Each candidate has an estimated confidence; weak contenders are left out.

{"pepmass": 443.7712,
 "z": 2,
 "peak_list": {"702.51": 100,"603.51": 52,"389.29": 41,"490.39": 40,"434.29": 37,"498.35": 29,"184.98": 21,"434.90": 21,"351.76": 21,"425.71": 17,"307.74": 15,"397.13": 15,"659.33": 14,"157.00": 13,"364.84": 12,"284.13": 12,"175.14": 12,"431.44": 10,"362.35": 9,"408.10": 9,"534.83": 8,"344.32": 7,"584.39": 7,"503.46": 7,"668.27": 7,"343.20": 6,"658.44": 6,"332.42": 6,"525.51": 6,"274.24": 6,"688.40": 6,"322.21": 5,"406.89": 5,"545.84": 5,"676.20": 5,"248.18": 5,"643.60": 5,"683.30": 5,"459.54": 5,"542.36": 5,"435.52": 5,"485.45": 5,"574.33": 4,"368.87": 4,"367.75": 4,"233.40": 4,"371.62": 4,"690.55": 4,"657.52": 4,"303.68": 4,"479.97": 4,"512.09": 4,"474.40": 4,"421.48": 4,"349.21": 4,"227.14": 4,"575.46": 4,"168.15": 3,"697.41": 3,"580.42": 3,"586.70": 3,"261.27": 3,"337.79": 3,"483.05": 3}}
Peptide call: AIVLTGAGGK
Assignment confidence: firm
Modifications: none
Formula: C39H71N11O12
Precursor mass error: -0.6 ppm
Explained intensity: 54%
Neutral mass: 885.528 Da
Residues the ladder does not order: A1-I2, G6-A7, G8-K10
Interpreted peaks: 157.00 -> a2, 184.98 -> b2, 261.27 -> y3, 284.13 -> b3, 351.76 -> y8++, 389.29 -> y5, 397.13 -> b4, 434.29 -> parent-H2O++, 490.39 -> y6, 498.35 -> b5, 603.51 -> y7, 702.51 -> y8

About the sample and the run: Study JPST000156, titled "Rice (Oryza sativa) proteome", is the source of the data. The sample under study is from Oryza sativa. The sample: material: undifferentiated cultured cells; extract: tryptic digest. The sample was digested using trypsin. Mass spectrometer used: LTQ Orbitrap. Fragments were measured at unit resolution, so match them within 0.5 m/z.